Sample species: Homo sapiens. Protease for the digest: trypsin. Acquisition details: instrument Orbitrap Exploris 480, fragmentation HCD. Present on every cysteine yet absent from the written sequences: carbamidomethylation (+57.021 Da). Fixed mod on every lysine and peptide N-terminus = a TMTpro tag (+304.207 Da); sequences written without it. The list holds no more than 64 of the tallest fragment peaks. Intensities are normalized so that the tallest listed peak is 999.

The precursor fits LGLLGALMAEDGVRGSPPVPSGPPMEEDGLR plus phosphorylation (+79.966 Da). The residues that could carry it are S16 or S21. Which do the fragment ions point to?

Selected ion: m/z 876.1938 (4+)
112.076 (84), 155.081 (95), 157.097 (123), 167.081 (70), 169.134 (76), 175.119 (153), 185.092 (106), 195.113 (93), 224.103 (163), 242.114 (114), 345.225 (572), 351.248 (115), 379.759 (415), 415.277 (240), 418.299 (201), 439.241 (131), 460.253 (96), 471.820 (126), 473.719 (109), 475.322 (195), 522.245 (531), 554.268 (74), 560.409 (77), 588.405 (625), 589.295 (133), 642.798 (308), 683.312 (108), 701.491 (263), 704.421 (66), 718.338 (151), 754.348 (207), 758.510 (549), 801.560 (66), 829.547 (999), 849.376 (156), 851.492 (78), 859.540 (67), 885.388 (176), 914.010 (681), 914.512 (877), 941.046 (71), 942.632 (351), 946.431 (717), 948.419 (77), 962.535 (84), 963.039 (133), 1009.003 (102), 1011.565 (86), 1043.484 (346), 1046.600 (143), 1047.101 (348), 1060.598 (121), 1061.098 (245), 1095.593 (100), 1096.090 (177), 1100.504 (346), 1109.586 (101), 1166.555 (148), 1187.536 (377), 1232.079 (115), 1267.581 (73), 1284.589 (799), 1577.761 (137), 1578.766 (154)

Site = S16; peptide = LGLLGALMAEDGVRGS[Phospho]PPVPSGPPMEEDGLR. Putting the modification on S16 matches y12²⁺ at 642.798, y11 at 1187.536 and y12 at 1284.589; putting it on S21 does not.

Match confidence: 0.99
Interpreted peaks:
175.119  y1
345.225  y3
460.253  y4
589.295  y5
718.338  y6
849.376  y7
946.431  y8
473.719  y8²⁺
1043.484  y9
522.245  y9²⁺
1100.504  y10
1187.536  y11
1284.589  y12
642.798  y12²⁺
1577.761  y15
418.299  b1
475.322  b2
588.405  b3
701.491  b4
758.510  b5
829.547  b6
942.632  b7
1109.586  b19²⁺
914.010  b16-H3PO4²⁺
962.535  b17-H3PO4²⁺
1060.598  b19-H3PO4²⁺
560.409  a3
155.081  int GP
157.097  int GV
167.081  int PS-H2O
185.092  int PS
195.113  int PP
224.103  int PSG-H2O
242.114  int PSG
914.512  b16-H3PO4²⁺+i
963.039  b17-H3PO4²⁺+i
1061.098  b19-H3PO4²⁺+i
1578.766  y15+i